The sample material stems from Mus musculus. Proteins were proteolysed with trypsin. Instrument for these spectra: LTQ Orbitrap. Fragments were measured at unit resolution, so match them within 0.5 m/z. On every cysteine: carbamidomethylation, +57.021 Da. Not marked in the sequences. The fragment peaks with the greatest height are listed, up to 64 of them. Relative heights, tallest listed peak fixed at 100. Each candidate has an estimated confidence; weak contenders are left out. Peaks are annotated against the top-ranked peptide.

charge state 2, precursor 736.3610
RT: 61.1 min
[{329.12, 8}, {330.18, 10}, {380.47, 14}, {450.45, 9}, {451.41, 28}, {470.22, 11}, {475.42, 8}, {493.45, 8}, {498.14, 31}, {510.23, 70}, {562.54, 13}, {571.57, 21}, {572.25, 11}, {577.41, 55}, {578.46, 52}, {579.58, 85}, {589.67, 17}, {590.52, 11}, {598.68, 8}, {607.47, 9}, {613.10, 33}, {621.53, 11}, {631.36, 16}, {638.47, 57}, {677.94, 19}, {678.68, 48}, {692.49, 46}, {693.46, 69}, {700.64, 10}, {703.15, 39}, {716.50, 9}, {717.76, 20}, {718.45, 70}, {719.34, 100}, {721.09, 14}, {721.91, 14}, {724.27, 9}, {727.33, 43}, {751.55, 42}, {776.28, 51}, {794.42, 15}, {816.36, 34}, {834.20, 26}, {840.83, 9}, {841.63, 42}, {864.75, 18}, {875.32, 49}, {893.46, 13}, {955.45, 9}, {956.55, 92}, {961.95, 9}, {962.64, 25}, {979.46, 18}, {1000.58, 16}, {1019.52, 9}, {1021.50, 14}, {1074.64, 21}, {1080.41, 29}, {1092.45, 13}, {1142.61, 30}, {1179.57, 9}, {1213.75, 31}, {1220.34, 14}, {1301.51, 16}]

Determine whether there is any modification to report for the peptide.
Yes. To be listed: a heavy SILAC label on K12.

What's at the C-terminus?
K (lysine).

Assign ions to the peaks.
{"380.47": "y3", "451.41": "y4", "579.58": "y5", "678.68": "y6", "841.63": "y7", "956.55": "y8", "1142.61": "y9", "572.25": "y9²⁺", "1213.75": "y10", "607.47": "y10²⁺", "330.18": "b3", "631.36": "b5", "794.42": "b6", "893.46": "b7", "1021.50": "b8", "1092.45": "b9", "1074.64": "b9-H2O", "727.33": "p-H2O²⁺"}

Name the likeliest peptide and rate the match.
EEAWDYVQAQVK[Label:13C(6)], near certain, 99%